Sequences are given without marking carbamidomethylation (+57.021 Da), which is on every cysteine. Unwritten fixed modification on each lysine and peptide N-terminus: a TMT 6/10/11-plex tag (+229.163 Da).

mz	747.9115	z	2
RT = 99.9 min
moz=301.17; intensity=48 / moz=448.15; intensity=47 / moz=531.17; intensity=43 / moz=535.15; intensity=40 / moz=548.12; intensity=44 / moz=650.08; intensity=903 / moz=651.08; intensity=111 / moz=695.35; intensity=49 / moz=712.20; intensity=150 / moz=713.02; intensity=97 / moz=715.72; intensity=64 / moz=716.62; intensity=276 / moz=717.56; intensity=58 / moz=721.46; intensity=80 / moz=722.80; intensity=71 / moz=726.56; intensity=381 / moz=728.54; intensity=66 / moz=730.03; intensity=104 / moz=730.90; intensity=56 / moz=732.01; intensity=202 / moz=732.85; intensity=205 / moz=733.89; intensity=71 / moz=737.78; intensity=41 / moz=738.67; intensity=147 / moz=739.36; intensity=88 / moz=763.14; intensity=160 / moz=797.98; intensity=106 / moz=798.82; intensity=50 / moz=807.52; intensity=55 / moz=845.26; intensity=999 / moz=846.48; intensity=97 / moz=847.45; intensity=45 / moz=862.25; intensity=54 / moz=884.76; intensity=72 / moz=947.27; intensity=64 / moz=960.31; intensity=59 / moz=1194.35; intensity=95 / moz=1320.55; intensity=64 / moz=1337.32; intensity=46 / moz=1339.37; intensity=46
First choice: AFSDIPSPYLR
ID confidence: 99%
Not ruled out: none
Modified residues: only the fixed ones | Formula: C67[13C]4H108N15[15N]O19 | Calculated monoisotopic mass: 1493.8081 Da | Precursor error: +0.2 ppm | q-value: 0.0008 | From protein: Glucose-fructose oxidoreductase domain-containing protein 1 (Gfod1, Q3UHD2) | Residues: 294-304 | Taxon: Mus musculus | Precursor neutral mass: 1493.808 Da | Order not shown by the fragments: P6-S7, P8-L10
Marked peaks:
301.17,b1
448.15,b2
531.17,y4-NH3
535.15,b3
548.12,y4
650.08,b4
651.08,b4 M+1
732.01,y6
738.67,p-H2O²⁺
763.14,b5
845.26,y7
947.27,b7
960.31,y8
1194.35,y10
1320.55,b10

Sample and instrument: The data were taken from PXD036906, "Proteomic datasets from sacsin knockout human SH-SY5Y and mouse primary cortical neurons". Organism(s): Mus musculus. Peptides were produced with trypsin as the protease. Fragment ions were generated by CID. Fragment masses are of low resolution, good to about 0.5 m/z.